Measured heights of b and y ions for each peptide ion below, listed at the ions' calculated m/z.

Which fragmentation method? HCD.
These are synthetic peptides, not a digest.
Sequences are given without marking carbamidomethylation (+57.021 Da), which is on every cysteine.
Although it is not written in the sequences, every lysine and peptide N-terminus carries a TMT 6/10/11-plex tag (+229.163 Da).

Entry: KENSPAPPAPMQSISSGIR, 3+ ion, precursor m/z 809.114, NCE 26
459.276 15 "b4(2+)"; 543.321 54 "b6(2+)"
591.848 15 "b7(2+)"; 670.853 100 "y13(2+)"
675.893 23 "b9(2+)"; 1075.556 15 "y10"
1085.635 31 "b6"; 1243.646 15 "y12"
1340.699 15 "y13"

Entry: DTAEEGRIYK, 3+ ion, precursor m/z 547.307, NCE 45
345.197 55 "b1"; 376.276 100 "y1"
433.276 26 "y5(2+)"; 446.245 45 "b2"
494.749 15 "b7(2+)"; 497.798 13 "y6(2+)"
517.282 53 "b3"; 539.339 84 "y2"
646.325 68 "b4"; 648.361 18 "y9(2+)"
652.423 41 "y3"; 775.367 26 "b5"
832.389 17 "b6"

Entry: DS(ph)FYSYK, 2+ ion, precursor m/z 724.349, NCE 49
345.197 100 "b1"; 376.276 42 "y1"
539.339 13 "y2"; 626.371 13 "y3"
789.434 4 "y4"; 936.503 1 "y5"

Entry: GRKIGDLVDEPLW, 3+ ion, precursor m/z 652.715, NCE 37
205.097 26 "y1"; 318.181 6 "y2"
415.234 6 "y3"; 457.321 1 "b4(2+)"
485.832 1 "b5(2+)"; 543.345 48 "b6(2+)"
599.887 10 "b7(2+)"; 649.421 12 "b8(2+)"
706.935 100 "b9(2+)"; 771.456 46 "b10(2+)"
819.983 16 "b11(2+)"; 876.525 9 "b12(2+)"